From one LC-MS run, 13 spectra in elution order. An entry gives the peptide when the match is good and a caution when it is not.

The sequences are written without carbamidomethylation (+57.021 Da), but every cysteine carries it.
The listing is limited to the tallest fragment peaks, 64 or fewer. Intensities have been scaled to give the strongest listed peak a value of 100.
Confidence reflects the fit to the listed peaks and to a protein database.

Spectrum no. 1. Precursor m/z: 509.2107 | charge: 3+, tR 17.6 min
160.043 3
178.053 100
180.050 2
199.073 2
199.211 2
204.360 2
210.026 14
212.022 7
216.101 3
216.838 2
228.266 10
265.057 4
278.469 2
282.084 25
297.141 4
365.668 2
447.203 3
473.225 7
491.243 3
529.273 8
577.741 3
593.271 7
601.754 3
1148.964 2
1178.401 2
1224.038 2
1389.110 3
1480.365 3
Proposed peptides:
- NEQCTYHPM[Oxidation]SSR (fairly high)
Mass error: +1.1 ppm | Matched intensity: 13%
Peak labels:
- y5+, 593.271
- y5++, 297.141
- y6++ +H, 365.668
- y7++ +Y, 447.203
- y9++ +CT, 577.741
- y5-CH4SO+, 529.273
- a2+, 216.101

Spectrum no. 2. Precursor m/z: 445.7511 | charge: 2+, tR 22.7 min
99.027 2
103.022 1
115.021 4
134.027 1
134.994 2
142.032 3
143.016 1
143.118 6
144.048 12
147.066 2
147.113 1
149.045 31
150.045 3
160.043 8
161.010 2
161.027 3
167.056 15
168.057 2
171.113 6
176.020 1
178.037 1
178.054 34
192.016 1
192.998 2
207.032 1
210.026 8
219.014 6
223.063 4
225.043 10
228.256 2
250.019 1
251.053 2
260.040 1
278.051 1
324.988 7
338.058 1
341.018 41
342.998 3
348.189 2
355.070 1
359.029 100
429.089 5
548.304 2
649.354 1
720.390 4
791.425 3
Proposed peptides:
- VAATSLNSK (fairly high)
Mass error: +0.8 ppm | Matched intensity: 7%
Peak labels:
- y1+ +K, 147.113
- y3+ +NS, 348.189
- y5+ +SL, 548.304
- y6+ +T, 649.354
- y7+ +A, 720.390
- y8+ +A, 791.425
- b2+ +VA, 171.113
- a2+, 143.118

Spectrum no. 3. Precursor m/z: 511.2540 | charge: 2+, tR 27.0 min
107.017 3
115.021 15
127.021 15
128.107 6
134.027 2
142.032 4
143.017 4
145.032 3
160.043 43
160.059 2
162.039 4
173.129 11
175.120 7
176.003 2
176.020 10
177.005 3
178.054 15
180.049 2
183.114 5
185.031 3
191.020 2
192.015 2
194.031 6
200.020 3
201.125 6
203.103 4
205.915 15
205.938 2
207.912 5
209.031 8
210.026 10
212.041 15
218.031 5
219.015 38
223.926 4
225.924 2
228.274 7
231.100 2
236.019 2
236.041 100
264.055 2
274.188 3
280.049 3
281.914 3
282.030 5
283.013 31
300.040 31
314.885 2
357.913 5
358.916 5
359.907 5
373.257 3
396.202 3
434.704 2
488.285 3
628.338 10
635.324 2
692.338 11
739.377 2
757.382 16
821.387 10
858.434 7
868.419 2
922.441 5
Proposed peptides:
- VTEGM[Oxidation]DVVR (fairly high)
Mass error: +2.4 ppm | Matched intensity: 13%
Peak labels:
- y1+ +R, 175.120
- y2+ +V, 274.188
- y3+ +V, 373.257
- y4+ +D, 488.285
- y5+ +M[Oxidation], 635.324
- y6+ +G, 692.338
- y7+ +E, 821.387
- y8+ +T, 922.441
- b2+ +VT, 201.125
- y8-CH4SO+, 858.434
- b2-H2O+, 183.114
- a2+, 173.129

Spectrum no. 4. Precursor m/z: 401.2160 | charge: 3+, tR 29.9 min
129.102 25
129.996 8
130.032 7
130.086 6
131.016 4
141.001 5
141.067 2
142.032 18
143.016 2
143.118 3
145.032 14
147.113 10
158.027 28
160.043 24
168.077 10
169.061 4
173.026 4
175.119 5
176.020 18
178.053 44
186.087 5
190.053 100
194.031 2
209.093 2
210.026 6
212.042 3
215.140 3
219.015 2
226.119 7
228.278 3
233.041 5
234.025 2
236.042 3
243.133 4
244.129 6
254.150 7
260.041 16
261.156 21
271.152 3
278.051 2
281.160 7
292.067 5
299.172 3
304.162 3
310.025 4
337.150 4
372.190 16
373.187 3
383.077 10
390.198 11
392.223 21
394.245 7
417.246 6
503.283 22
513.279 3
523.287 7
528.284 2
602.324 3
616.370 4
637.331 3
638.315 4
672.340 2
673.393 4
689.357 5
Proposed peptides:
- RNELSGQLER (fairly high)
Mass error: +4.2 ppm | Matched intensity: 5%
Peak labels:
- y1+ +R, 175.119
- y2+ +E, 304.162
- y3+ +L, 417.246
- y5+ +GQ, 602.324
- y6+ +S, 689.357
- b2+ +RN, 271.152
- b4+ +EL, 513.279
- y4-NH3+, 528.284

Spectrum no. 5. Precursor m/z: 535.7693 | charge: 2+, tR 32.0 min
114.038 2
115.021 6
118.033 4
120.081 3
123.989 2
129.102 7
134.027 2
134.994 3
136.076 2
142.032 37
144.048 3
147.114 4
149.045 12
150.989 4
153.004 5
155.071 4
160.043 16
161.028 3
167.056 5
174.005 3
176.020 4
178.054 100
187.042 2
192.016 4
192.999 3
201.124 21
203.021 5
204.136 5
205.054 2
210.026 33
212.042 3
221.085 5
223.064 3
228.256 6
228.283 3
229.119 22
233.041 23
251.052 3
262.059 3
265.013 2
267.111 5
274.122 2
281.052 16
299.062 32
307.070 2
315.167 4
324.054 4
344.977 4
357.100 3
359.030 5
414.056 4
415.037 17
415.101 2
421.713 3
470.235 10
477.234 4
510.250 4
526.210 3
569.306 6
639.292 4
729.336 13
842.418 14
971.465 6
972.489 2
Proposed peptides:
- VEICVHEGK (high)
Mass error: +1.3 ppm | Matched intensity: 23%
Peak labels:
- y1+ +K, 147.114
- y2+ +G, 204.136
- y4+ +HE, 470.235
- y5+ +V, 569.306
- y6+ +C, 729.336
- y7+ +I, 842.418
- y7++, 421.713
- y8+ +E, 971.465
- b2+ +VE, 229.119
- y1-H2O+, 129.102
- y3-H2O+, 315.167
- y8-H2O++, 477.234
- a2+, 201.124
- internal ICVH, 510.250
- internal CVHE, 526.210

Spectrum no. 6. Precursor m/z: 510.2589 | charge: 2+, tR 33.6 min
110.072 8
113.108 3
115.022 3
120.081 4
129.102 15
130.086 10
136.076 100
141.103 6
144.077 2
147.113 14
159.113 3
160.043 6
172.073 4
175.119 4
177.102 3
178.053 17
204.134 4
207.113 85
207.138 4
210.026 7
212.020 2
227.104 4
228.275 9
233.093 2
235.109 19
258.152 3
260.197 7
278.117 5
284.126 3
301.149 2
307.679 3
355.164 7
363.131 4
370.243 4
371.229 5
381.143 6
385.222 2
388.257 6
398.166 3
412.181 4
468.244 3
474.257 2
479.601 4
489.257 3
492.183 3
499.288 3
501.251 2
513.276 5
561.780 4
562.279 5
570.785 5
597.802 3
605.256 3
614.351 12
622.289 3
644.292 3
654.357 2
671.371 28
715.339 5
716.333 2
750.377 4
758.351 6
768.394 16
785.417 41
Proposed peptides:
- AYNGPEQLK (fairly high)
Mass error: -5.0 ppm | Matched intensity: 70%
Peak labels:
- y1+ +K, 147.113
- y2+ +L, 260.197
- y3+ +Q, 388.257
- y5+ +PE, 614.351
- y5++, 307.679
- y6+ +G, 671.371
- y7+ +N, 785.417
- b2+ +AY, 235.109
- y1-H2O+, 129.102
- y1-NH3+, 130.086
- y3-H2O+, 370.243
- y3-NH3+, 371.229
- y4-H2O+, 499.288
- y7-NH3+, 768.394
- a2+, 207.113
- internal NG-CO, 144.077
- internal NG, 172.073
- internal PE, 227.104
- internal GPE, 284.126
- internal PEQ, 355.164
- internal NGPE, 398.166
- internal GPEQ, 412.181
- internal PEQL, 468.244
- imm Y, 136.076

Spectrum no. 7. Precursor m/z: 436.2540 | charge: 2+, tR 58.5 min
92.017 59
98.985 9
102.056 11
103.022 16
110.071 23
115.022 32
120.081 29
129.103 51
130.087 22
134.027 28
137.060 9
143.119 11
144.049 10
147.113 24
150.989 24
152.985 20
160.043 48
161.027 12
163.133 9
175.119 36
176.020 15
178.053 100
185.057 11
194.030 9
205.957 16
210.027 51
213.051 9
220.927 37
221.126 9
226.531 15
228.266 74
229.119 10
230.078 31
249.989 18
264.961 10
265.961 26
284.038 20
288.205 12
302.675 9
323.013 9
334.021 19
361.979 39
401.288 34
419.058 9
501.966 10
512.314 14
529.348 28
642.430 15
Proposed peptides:
- DNIQILR (high)
Mass error: +1.3 ppm | Matched intensity: 14%
Peak labels:
- y1+ +R, 175.119
- y2+ +L, 288.205
- y3+ +I, 401.288
- y4+ +Q, 529.348
- y5+ +I, 642.430
- b2+ +DN, 230.078
- b2-NH3+, 213.051

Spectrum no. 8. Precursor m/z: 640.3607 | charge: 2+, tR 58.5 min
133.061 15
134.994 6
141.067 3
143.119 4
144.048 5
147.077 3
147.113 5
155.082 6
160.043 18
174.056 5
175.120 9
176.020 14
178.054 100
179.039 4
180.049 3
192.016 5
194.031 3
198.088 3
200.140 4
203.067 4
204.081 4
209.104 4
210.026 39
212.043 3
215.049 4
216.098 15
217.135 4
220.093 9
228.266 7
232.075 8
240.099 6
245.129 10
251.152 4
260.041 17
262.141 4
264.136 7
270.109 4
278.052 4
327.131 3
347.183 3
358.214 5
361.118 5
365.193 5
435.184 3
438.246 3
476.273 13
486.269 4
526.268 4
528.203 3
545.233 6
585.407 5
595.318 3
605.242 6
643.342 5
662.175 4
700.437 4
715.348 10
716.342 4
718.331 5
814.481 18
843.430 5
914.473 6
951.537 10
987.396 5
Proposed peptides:
- TNLHNDIALIR (fairly high)
Mass error: +1.9 ppm | Matched intensity: 15%
Peak labels:
- y1+ +R, 175.120
- y5+, 585.407
- y6+ +D, 700.437
- y7+ +N, 814.481
- y8+ +H, 951.537
- y8++, 476.273
- b2+ +TN, 216.098
- b2-H2O+, 198.088

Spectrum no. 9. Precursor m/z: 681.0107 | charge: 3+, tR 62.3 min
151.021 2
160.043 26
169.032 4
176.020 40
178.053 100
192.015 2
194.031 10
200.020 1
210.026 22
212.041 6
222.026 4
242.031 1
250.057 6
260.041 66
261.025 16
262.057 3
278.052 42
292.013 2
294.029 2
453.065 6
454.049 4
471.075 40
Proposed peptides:
- GETLSQYVGSGPPQGTGLHR (low)
Peak labels: none

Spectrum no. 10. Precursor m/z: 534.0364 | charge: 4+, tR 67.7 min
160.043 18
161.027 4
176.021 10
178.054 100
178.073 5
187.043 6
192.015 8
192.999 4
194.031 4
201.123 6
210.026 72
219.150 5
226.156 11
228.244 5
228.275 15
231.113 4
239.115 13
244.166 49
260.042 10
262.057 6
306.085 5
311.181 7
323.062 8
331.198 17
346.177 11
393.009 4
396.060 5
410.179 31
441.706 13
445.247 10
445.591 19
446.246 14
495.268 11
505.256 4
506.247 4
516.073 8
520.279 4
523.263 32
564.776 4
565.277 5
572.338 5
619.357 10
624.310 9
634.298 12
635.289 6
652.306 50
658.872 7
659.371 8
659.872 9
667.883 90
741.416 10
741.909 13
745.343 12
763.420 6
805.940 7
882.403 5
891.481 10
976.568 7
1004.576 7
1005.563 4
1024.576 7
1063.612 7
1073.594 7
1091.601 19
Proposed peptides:
- HTNGLEFPGRPQNLQLSPK (high)
Mass error: +1.8 ppm | Matched intensity: 47%
Peak labels:
- y2+ +PK, 244.166
- y3+ +S, 331.198
- y5+ +QL, 572.338
- y9+, 1024.576
- y11++ +GR, 619.357
- y12++ +P, 667.883
- y12+++, 445.591
- y13++ +F, 741.416
- y14++ +E, 805.940
- b2+ +HT, 239.115
- b4+ +NG, 410.179
- b5+ +L, 523.263
- b6+ +E, 652.306
- y2-H2O+, 226.156
- y12-H2O++, 658.872
- y12-NH3++, 659.371
- b5-H2O+, 505.256
- b6-H2O+, 634.298
- a5+, 495.268
- a6+, 624.310
- internal LS, 201.123
- internal PGR, 311.181
- y12-NH3++ isotope, 659.872

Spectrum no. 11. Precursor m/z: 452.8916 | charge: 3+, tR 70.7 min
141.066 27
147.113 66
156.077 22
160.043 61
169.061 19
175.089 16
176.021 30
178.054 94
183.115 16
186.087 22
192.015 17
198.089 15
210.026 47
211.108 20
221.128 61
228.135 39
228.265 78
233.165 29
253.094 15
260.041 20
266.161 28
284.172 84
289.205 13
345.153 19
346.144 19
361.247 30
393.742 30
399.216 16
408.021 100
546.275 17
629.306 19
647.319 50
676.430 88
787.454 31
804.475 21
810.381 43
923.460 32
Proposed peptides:
- ANTFLYTFDHK (high)
Mass error: +1.4 ppm | Matched intensity: 28%
Peak labels:
- y1+ +K, 147.113
- y2+ +H, 284.172
- y4+ +FD, 546.275
- y5+ +T, 647.319
- y6+ +Y, 810.381
- y7+ +L, 923.460
- b2+ +AN, 186.087
- y2-H2O+, 266.161
- y5-H2O+, 629.306
- b2-NH3+, 169.061

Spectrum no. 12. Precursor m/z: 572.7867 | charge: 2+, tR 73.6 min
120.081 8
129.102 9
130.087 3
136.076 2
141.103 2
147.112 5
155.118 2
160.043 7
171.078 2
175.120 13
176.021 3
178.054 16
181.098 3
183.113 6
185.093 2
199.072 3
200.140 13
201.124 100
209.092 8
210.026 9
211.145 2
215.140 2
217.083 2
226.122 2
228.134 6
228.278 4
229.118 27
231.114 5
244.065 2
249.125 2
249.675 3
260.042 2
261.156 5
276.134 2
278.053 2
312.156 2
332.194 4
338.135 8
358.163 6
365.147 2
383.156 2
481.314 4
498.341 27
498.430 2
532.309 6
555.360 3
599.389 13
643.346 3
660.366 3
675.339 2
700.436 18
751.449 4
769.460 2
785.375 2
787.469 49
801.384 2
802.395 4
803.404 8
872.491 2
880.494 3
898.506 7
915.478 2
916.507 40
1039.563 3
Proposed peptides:
- [Gln->pyro-Glu]-QPEFQSLANK (fairly high)
Mass error: +2.5 ppm | Matched intensity: 13%
Peak labels:
- y1+ +K, 147.112
- y2+ +N, 261.156
- y3+ +A, 332.194
- y5+ +SL, 532.309
- y6+ +Q, 660.366
- b2+ +[Gln->pyro-Glu]-QP, 209.092
- b3+ +E, 338.135
- y1-H2O+, 129.102
- y1-NH3+, 130.087
- y6-NH3+, 643.346
- a2+, 181.098
- imm F, 120.081

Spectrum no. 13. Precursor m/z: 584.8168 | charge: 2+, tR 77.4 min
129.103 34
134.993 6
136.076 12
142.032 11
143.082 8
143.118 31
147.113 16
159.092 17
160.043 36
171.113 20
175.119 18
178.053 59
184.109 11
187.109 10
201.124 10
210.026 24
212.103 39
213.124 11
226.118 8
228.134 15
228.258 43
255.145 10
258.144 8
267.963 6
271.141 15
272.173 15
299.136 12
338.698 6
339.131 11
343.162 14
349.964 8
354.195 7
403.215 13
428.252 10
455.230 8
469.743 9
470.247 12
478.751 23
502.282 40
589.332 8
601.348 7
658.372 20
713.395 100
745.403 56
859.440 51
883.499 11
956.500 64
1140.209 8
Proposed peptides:
- [Acetyl]-AVPNSGVVMPR (fairly high)
Mass error: +10.3 ppm | Matched intensity: 36%
Peak labels:
- y1+ +R, 175.119
- y2+ +P, 272.173
- y3+ +M, 403.215
- y4+ +V, 502.282
- y5+ +V, 601.348
- y6+ +G, 658.372
- y7+ +S, 745.403
- y8+ +N, 859.440
- y9+ +P, 956.500
- y9++, 478.751
- b2+ +[Acetyl]-AV, 213.124
- y2-NH3+, 255.145
- y9-H2O++, 469.743
- y9-NH3++, 470.247
- internal PNS, 299.136

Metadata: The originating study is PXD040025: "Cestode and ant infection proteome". The sample originates from Temnothorax nylanderi. Proteins were cut into peptides with trypsin. Acquisition: HCD on Q Exactive HF.